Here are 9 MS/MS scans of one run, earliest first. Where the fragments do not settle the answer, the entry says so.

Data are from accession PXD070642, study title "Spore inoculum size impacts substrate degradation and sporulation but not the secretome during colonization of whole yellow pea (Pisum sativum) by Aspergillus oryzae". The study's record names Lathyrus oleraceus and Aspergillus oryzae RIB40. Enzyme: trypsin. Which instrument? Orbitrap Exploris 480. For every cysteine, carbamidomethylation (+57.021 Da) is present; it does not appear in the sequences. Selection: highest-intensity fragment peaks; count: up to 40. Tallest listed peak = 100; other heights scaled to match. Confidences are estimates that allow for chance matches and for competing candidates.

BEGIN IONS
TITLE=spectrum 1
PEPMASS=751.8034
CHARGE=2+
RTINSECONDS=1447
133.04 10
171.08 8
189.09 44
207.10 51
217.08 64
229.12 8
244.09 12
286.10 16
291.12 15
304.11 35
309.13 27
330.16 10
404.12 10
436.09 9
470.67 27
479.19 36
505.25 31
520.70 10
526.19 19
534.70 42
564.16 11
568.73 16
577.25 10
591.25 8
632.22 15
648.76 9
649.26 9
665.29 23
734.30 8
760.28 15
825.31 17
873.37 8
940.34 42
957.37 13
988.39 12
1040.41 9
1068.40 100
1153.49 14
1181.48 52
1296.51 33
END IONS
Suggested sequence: GNHPVCCDQIDTS
Match probability: 99%
Chemical formula: C58H91N19O24S2
Assigned peaks: y(2) = 207.10 | b(3) = 309.13 | b(5) = 505.25 | b(6) = 665.29 | b(7) = 825.31 | b(8) = 940.34 | b(8)(2+) = 470.67 | b(9) = 1068.40 | b(9)(2+) = 534.70 | b(10) = 1181.48 | b(10)(2+) = 591.25 | b(11) = 1296.51 | b(11)(2+) = 648.76 | y(2)-H2O = 189.09 | y(3)-H2O = 304.11 | b(3)-H2O = 291.12 | b(9)-NH3(2+) = 526.19 | a(9) = 1040.41 | a(10) = 1153.49 | internal DT = 217.08 | internal ID = 229.12 | internal DQ = 244.09 | internal IDT = 330.16 | internal CDQ = 404.12 | internal CCD = 436.09 | internal CCDQ = 564.16 | internal PVCCDQ = 760.28 | Imm-C(cam) = 133.04

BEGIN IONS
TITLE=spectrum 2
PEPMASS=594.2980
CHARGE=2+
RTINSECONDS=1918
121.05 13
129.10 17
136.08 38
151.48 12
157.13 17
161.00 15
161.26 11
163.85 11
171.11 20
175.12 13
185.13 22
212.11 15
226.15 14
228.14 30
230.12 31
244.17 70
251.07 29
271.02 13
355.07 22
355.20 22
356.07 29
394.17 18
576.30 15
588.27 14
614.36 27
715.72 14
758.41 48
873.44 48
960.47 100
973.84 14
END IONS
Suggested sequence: GGLSDGSGLAEPK
Match probability: 90%
Chemical formula: C49H82N14O20
Assigned peaks: y(2) = 244.17 | y(6) = 614.36 | y(8) = 758.41 | y(9) = 873.44 | y(10) = 960.47 | b(3) = 228.14 | y(1)-H2O = 129.10 | y(2)-H2O = 226.15 | y(3)-H2O = 355.20 | internal LA-CO = 157.13 | internal GL = 171.11 | internal LA = 185.13

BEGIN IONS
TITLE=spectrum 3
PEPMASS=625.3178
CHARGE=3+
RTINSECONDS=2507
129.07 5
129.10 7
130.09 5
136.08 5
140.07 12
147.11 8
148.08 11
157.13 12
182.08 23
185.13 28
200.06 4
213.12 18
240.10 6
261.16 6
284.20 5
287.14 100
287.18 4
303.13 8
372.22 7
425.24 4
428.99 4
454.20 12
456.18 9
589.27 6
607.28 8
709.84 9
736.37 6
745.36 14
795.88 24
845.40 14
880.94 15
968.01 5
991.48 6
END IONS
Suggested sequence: IAVTAGVGSDHVDLNAANK, carrying a sodium ion in place of a proton (+21.982 Da) at an undetermined site
Match probability: 40%
Assigned peaks: y(1) = 147.11 | y(2) = 261.16 | y(14)(2+) = 709.84 | y(15)(2+) = 745.36 | y(16)(2+) = 795.88 | y(17)(2+) = 845.40 | y(18)(2+) = 880.94 | b(2) = 185.13 | b(3) = 284.20 | b(15)(2+) = 736.37 | y(1)-H2O = 129.10 | y(1)-NH3 = 130.09 | a(2) = 157.13

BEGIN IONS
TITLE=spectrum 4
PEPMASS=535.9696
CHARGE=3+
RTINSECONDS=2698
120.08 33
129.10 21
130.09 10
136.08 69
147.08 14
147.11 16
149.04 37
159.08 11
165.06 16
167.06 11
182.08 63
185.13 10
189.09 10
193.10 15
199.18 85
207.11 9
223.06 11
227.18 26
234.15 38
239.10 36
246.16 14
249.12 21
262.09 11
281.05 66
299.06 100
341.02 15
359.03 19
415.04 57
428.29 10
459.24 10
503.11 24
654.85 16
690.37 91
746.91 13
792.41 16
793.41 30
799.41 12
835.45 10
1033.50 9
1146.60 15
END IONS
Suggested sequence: LIASANAIRN(+0.98)YAISK
Match probability: 45%
Next best: LIASAN(+0.98)AIRNYAISK (prob. 35%)
The doubt is over which residue is modified.
Assigned peaks, assuming the first: y(1) = 147.11 | y(2) = 234.15 | y(12)(2+) = 654.85 | y(13)(2+) = 690.37 | y(14)(2+) = 746.91 | b(2) = 227.18 | y(1)-H2O = 129.10 | y(1)-NH3 = 130.09 | a(2) = 199.18 | Imm-Y = 136.08

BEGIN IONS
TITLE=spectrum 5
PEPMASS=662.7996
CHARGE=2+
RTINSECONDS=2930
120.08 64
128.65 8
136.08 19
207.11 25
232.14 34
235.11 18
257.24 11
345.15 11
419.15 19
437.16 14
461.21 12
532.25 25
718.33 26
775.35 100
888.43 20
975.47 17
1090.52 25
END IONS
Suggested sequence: FSDSIGWANN(+0.98)GR
Match probability: 95%
Chemical formula: C57H81N17O20
Assigned peaks: y(2) = 232.14 | y(4) = 461.21 | y(5) = 532.25 | y(6) = 718.33 | y(7) = 775.35 | y(8) = 888.43 | y(9) = 975.47 | b(2) = 235.11 | b(4) = 437.16 | b(4)-H2O = 419.15 | a(2) = 207.11 | Imm-F = 120.08

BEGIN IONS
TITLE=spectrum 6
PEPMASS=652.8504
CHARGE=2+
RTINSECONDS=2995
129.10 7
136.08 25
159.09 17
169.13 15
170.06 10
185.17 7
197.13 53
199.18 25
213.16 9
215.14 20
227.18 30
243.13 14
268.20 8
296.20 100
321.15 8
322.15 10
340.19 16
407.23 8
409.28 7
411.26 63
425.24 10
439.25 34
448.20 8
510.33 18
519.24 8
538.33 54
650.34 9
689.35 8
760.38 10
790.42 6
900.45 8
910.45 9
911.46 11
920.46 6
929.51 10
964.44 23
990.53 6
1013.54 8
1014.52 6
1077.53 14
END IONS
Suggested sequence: LLIGM(+15.99)AGLAGDEK picked at isotope +1
Match probability: 99%
Chemical formula: C56H98N14O19S
Assigned peaks: y(4) = 448.20 | y(5) = 519.24 | y(7) = 689.35 | y(8) = 760.38 | y(10) = 964.44 | y(11) = 1077.53 | b(2) = 227.18 | y(1)-H2O = 129.10 | a(2) = 199.18

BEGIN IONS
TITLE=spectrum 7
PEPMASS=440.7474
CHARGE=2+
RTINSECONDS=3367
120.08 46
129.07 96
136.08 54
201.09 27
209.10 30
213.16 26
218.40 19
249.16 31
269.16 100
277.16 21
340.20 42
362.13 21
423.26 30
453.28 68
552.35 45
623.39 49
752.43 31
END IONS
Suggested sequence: GAEAVLAHL
Match probability: 99%
Chemical formula: C39H65N11O12
Assigned peaks: y(2) = 269.16 | y(3) = 340.20 | y(4) = 453.28 | y(5) = 552.35 | y(6) = 623.39 | y(7) = 752.43 | b(2) = 129.07 | internal AE = 201.09 | internal AH = 209.10 | internal VL = 213.16

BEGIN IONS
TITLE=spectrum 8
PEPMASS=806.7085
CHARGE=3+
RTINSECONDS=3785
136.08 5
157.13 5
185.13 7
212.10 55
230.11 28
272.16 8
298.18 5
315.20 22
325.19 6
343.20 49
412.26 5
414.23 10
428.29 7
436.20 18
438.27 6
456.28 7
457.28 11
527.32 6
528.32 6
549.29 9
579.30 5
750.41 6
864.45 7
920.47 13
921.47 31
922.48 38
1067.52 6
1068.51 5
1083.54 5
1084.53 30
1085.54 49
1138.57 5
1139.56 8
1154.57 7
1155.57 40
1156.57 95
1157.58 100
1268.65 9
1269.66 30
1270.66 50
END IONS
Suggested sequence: VEETYGEDPFLAGEIGYHYTK
Match probability: 55%
Assigned peaks: y(9) = 1067.52 | y(10) = 1138.57 | Imm-Y = 136.08

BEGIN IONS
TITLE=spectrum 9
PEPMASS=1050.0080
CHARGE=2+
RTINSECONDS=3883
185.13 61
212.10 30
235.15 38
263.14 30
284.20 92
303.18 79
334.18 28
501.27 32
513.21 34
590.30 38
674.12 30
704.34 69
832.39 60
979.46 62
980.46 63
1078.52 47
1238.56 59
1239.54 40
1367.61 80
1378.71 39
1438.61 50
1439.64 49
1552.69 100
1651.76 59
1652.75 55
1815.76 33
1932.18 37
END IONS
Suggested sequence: IAVYVNAECVFQNTADQR picked at isotope +1
Match probability: 99%
Chemical formula: C90H140N26O30S
Assigned peaks: y(2) = 303.18 | y(5) = 590.30 | y(6) = 704.34 | y(7) = 832.39 | y(8) = 979.46 | y(9) = 1078.52 | y(10) = 1238.56 | y(11) = 1367.61 | y(12) = 1438.61 | y(13) = 1552.69 | y(14) = 1651.76 | b(2) = 185.13 | b(3) = 284.20 | internal VY-CO = 235.15 | internal VY = 263.14 | internal AVY = 334.18 | y(8)+i = 980.46